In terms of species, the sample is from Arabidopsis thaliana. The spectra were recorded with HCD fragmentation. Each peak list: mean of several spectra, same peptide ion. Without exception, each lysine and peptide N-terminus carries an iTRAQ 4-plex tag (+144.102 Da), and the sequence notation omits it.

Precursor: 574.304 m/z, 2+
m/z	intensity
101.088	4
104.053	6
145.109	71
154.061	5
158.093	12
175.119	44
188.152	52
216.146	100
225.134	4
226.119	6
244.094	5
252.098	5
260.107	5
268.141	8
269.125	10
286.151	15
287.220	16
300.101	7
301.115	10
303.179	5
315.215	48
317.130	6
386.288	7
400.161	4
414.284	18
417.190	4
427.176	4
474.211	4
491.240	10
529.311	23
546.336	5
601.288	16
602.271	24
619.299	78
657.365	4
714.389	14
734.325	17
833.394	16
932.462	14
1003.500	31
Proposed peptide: AVVDQGMQR, 0.99
Chemical formula: C44[13C]3H82N15[15N]O15S
Bond coverage: 8 of 8
Protein match: Small ribosomal subunit protein uS11c (rps11, P56802)
Matched peaks: 104.053 = immonium M; 145.109 = intact tag; 158.093 = y1-NH3+; 175.119 = y1+; 188.152 = a1+; 216.146 = b1+; 244.094 = int. DQ; 260.107 = int. MQ; 286.151 = y2-NH3+; 287.220 = a2+; 301.115 = int. DQG; 303.179 = y2+; 315.215 = b2+; 317.130 = int. QGM; 386.288 = a3+; 414.284 = b3+; 474.211 = y4-NH3+; 491.240 = y4+; 529.311 = b4+; 602.271 = y5-NH3+; 619.299 = y5+; 657.365 = b5+; 714.389 = b6+; 734.325 = y6+; 833.394 = y7+; 932.462 = y8+